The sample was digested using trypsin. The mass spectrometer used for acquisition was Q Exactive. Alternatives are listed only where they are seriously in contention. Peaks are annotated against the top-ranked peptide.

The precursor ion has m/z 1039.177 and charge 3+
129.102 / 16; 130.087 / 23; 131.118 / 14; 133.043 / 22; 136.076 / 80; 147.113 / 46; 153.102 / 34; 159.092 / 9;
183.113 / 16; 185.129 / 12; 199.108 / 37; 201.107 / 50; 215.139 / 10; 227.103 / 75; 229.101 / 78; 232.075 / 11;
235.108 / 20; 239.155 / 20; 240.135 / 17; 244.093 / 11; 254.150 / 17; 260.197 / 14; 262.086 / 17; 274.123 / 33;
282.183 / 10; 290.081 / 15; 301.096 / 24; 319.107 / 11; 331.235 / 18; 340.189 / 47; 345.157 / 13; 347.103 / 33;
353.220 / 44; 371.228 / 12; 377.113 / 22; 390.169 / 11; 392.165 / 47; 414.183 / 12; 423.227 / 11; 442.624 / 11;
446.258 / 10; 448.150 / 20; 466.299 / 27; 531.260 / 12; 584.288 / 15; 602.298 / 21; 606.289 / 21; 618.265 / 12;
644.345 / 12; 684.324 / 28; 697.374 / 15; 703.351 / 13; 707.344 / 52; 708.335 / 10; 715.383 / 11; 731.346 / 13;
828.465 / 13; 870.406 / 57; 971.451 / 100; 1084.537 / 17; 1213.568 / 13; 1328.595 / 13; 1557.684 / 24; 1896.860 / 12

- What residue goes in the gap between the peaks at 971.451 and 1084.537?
  Difference 113.086, in line with leucine or isoleucine (L/I) (residue mass 113.084).

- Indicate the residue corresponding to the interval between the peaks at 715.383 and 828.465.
  A gap of 113.082 fits leucine or isoleucine (L/I), residue mass 113.084.

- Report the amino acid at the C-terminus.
  Residue: lysine (K).

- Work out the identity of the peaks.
  147.113 is y1; 260.197 is y2; 331.235 is y3; 446.258 is y4; 606.289 is y5; 707.344 is y6; 870.406 is y7; 971.451 is y8; 1084.537 is y9; 1213.568 is y10; 1328.595 is y11; 1896.860 is y16; 274.123 is b2; 345.157 is b3; 531.260 is b5; 644.345 is b6; 715.383 is b7; 828.465 is b8; 129.102 is y1-H2O; 130.087 is y1-NH3; 414.183 is b4-H2O; 697.374 is b7-H2O; 282.183 is int. ALP; 301.096 is int. C(+57.02)AS-H2O; 319.107 is int. C(+57.02)AS; 340.189 is int. PEL; 347.103 is int. C(+57.02)DA; 371.228 is int. ASVL; 377.113 is int. TC(+57.02)D; 390.169 is int. YPE; 392.165 is int. PMY; 448.150 is int. TC(+57.02)DA; 684.324 is int. PELTQD; 731.346 is int. PMYPEL; 133.043 is imm. C(cam); 136.076 is imm. Y

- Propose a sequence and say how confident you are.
  LC(+57.02)ASVLALPMYPELTQDEITYTC(+57.02)DAIK (0.99)

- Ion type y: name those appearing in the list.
  y1, y2, y3, y4, y5, y6, y7, y8, y9, y10, y11 and y16.